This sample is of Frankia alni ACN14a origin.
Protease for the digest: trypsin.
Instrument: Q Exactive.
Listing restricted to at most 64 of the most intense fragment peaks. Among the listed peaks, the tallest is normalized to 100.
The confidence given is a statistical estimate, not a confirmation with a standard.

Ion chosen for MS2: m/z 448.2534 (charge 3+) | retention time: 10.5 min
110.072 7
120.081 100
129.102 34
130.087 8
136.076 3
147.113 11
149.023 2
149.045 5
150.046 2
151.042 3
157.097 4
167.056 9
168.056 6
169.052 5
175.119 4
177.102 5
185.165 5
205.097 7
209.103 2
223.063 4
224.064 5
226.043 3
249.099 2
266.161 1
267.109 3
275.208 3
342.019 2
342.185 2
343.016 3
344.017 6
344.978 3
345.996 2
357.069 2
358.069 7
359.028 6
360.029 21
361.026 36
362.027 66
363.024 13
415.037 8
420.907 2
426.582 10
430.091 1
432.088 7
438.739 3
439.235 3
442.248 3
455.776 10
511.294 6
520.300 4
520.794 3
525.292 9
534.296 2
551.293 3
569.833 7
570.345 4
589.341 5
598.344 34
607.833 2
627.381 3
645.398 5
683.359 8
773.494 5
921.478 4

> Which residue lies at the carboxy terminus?
Lysine, i.e. K.

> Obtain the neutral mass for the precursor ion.
It is 1341.738 Da, since (m/z − 1.00728) × 3 gives that value.

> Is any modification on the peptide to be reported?
None to report.

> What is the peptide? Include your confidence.
FGVEHKEQLKK
How sure: 99%
Not ruled out: none found

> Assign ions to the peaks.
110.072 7 imm(H)
120.081 100 imm(F)
129.102 34 y1-H2O+
130.087 8 y1-NH3+
136.076 3 unknown
147.113 11 y1+
149.023 2 unknown
149.045 5 unknown
150.046 2 unknown
151.042 3 unknown
157.097 4 unknown
167.056 9 unknown
168.056 6 unknown
169.052 5 unknown
175.119 4 unknown
177.102 5 a2+
185.165 5 unknown
205.097 7 b2+
209.103 2 unknown
223.063 4 unknown
224.064 5 unknown
226.043 3 unknown
249.099 2 unknown
266.161 1 unknown
267.109 3 unknown
275.208 3 y2+
342.019 2 unknown
342.185 2 unknown
343.016 3 unknown
344.017 6 unknown
344.978 3 unknown
345.996 2 unknown
357.069 2 unknown
358.069 7 unknown
359.028 6 unknown
360.029 21 unknown
361.026 36 unknown
362.027 66 unknown
363.024 13 unknown
415.037 8 unknown
420.907 2 unknown
426.582 10 unknown
430.091 1 unknown
432.088 7 unknown
438.739 3 unknown
439.235 3 unknown
442.248 3 precursor-H2O+++
455.776 10 y7++
511.294 6 y8-H2O++
520.300 4 y8++
520.794 3 unknown
525.292 9 unknown
534.296 2 unknown
551.293 3 unknown
569.833 7 y9++
570.345 4 unknown
589.341 5 y10-H2O++
598.344 34 y10++
607.833 2 unknown
627.381 3 y5-H2O+
645.398 5 y5+
683.359 8 unknown
773.494 5 y6+
921.478 4 unknown

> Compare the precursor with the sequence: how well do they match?
Since the calculated m/z is 448.2541, the error works out to -1.6 ppm.

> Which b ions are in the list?
b2.